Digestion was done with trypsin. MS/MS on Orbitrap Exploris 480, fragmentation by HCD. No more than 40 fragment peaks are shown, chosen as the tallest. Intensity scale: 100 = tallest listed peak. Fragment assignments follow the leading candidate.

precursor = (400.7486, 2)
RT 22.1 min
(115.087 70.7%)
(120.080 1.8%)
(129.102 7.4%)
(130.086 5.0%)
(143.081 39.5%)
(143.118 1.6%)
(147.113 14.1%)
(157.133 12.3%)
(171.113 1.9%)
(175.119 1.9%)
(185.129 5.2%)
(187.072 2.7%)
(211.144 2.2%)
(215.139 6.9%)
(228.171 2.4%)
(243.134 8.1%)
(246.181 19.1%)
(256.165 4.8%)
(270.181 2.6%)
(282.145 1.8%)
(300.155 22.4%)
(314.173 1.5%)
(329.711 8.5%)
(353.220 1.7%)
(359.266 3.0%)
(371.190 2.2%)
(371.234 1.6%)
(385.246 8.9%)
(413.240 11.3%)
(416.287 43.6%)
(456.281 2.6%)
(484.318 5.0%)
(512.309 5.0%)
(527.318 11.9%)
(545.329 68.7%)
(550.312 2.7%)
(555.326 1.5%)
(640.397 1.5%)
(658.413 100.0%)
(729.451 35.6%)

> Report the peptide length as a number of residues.
Peptide length = 8 residues.

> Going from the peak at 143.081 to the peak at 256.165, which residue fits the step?
Delta = 113.084; match: leucine or isoleucine (L/I) (residue mass 113.084).

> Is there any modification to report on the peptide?
No modification to report.

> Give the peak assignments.
y1: 147.113
y2: 246.181
y3: 359.266
y4: 416.287
y5: 545.329
y6: 658.413
y6^2: 329.711
y7: 729.451
b2: 143.081
b3: 256.165
y1-18: 129.102
y1-17: 130.086
y5-18: 527.318
y6-18: 640.397
a2: 115.087
a3: 228.171
int GL-28: 143.118
int AL-28: 157.133
int GL: 171.113
int AL: 185.129
int EG: 187.072
int LE-28: 215.139
int LE: 243.134
int GLV: 270.181
int LEG-18: 282.145
int LEG: 300.155
int ALE: 314.173
int ALEG: 371.190
int LEGL: 413.240

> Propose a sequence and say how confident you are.
1) AALEGLVK - 99%

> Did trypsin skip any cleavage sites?
Count: 0.

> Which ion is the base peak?
m/z 658.413 is due to y6, that is, the last 6 residues (LEGLVK), charge 1+.

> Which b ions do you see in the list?
b2 and b3.